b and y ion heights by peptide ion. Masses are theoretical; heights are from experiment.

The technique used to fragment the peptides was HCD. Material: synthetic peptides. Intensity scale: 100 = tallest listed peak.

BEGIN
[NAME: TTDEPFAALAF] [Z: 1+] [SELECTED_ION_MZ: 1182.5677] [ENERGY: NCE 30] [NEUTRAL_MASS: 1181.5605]
MZ | norm. int. % | annotation
--- | --- | ---
203.103 | 16 | b2+
237.123 | 13 | y2+
318.130 | 33 | b3+
447.172 | 50 | b4+
544.225 | 29 | b5+
691.293 | 29 | b6+
736.403 | 31 | y7+
762.330 | 68 | b7+
833.368 | 100 | b8+
946.452 | 50 | b9+
END

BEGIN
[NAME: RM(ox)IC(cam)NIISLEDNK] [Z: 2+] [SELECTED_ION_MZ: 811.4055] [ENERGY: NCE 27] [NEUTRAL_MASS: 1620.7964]
MZ | norm. int. % | annotation
--- | --- | ---
147.113 | 27 | y1+
261.156 | 100 | y2+
376.183 | 36 | y3+
505.225 | 27 | y4+
691.301 | 9 | b5+
705.341 | 55 | y6+
804.385 | 27 | b6+
818.425 | 18 | y7+
917.470 | 73 | b7+
1004.502 | 18 | b8+
1117.586 | 18 | b9+
1246.628 | 18 | b10+
1361.655 | 36 | b11+
1475.698 | 18 | b12+
END

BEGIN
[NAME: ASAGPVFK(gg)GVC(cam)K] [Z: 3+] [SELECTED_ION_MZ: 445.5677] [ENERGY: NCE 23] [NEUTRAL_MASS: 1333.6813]
MZ | norm. int. % | annotation
--- | --- | ---
147.113 | 6 | y1+
159.076 | 28 | b2+
287.135 | 4 | b4+
307.143 | 10 | y2+
353.189 | 9 | y5++
406.212 | 3 | y3+
426.723 | 14 | y6++
436.735 | 1 | b8++
463.233 | 30 | y4+
465.246 | 5 | b9++
476.258 | 1 | y7++
483.256 | 5 | b6+
524.784 | 44 | y8++
553.295 | 56 | y9++
588.813 | 100 | y10++
630.325 | 2 | b7+
632.329 | 55 | y11++
705.371 | 13 | y5+
852.440 | 16 | y6+
951.508 | 2 | y7+
1048.561 | 1 | y8+
END